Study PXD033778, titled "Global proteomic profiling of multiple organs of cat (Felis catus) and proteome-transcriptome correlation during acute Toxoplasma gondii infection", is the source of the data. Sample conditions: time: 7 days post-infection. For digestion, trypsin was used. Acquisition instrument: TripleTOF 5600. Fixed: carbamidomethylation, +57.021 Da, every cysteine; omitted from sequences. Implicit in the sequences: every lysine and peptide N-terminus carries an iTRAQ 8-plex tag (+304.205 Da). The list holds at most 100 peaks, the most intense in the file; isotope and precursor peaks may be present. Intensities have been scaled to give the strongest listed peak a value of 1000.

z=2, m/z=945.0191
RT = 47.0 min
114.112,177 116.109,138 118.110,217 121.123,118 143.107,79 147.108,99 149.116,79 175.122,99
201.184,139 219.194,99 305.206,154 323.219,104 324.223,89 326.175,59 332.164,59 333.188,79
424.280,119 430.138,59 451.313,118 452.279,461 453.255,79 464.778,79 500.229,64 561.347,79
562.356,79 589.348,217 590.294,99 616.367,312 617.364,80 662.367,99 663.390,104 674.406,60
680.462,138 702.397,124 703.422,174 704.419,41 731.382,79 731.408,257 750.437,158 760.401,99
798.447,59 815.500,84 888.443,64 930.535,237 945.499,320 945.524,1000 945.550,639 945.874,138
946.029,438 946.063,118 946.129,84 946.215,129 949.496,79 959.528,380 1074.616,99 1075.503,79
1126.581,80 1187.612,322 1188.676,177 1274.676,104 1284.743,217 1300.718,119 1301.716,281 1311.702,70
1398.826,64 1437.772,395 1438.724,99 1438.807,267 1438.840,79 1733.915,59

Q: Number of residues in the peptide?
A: 13 residues.

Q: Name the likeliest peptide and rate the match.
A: FHLLDIDDLQSIR (very strong)

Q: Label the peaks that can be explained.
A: 452.279 -> b1, 1437.772 -> y12, 959.528 -> y8, 1187.612 -> y10, 616.367 -> y5, 731.408 -> y6, 930.535 -> b5, 118.110 -> reporter, 589.348 -> b2, 114.112 -> reporter, 116.109 -> reporter, 424.280 -> a1, 1300.718 -> y11, 175.122 -> y1, 815.500 -> b4, 561.347 -> a2

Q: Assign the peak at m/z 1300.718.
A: m/z 1300.718, ion y11, the last 11 residues (LLDIDDLQSIR), charge 1+.

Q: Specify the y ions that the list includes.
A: y1, y5, y6, y8, y10, y11 and y12.

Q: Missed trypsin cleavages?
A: Count: 0.

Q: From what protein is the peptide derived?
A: Carbonyl reductase (NADPH) (A0ABI8AGH8), residues 59 to 71; number of other genes with the same peptide: 3.